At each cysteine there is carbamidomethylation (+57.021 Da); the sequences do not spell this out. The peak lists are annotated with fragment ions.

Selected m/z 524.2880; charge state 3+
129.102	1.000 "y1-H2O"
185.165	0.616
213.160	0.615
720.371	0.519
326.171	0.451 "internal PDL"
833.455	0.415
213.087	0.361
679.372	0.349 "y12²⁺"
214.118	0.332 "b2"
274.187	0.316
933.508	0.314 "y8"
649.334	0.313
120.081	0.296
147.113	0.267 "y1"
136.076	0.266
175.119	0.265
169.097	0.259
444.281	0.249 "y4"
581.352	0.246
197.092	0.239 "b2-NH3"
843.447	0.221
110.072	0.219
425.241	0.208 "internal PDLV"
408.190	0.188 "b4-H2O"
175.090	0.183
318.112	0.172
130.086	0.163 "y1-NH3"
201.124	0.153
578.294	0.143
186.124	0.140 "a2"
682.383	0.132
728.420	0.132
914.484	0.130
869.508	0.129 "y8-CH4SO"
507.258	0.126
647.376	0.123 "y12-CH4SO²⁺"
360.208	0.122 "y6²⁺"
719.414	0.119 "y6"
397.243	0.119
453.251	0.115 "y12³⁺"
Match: VNPDLVVDM(+15.99)KPSLK
Confidence: 0.90
Runners-up: none
PTMs: oxidation on M9; Chemical formula: C69H119N17O22S; Precursor mass error: -0.9 ppm; Share of listed intensity explained: 42%; Bonds covered: 5 of 13; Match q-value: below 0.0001; Order taken from the database: V1-N2, P3-V6, V7-D8, M9-K10, P11-L13
Apparently also in the isolation window: VLIAAAVCTK (2+, m/z 523.31): 213.160 b2, 507.258 y4, 578.294 y5, 649.334 y6, 720.371 y7, 833.455 y8

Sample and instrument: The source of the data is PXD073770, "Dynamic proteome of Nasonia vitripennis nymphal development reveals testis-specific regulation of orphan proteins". Sample organism: Nasonia vitripennis. Digestion enzyme: trypsin. Spectra from Q Exactive HF.